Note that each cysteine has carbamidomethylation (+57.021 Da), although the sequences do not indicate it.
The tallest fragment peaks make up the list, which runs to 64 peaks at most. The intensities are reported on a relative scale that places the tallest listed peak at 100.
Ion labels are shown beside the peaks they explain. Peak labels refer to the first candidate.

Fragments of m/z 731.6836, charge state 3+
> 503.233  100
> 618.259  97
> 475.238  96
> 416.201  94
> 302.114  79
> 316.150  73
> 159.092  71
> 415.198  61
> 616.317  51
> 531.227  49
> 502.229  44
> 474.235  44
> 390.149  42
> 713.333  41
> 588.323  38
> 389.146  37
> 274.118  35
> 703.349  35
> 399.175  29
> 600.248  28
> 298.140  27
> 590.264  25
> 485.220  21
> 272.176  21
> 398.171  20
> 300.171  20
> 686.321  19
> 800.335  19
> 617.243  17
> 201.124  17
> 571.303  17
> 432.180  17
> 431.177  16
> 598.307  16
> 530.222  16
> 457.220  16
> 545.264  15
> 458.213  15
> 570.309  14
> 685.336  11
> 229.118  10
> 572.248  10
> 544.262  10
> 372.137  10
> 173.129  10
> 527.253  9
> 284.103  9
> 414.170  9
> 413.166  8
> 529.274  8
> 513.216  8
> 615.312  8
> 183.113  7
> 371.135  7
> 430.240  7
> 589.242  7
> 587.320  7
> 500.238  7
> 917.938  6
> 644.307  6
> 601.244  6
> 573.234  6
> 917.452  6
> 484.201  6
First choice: no confident match
Neutral mass: 2192.029 Da

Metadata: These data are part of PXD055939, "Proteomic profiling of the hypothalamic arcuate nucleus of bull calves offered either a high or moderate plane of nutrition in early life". Material from Bos taurus was analysed. Sample details: material: hypothalamic arcuate nucleus. Cleaved with trypsin. How were the spectra acquired? On Q Exactive HF, using HCD.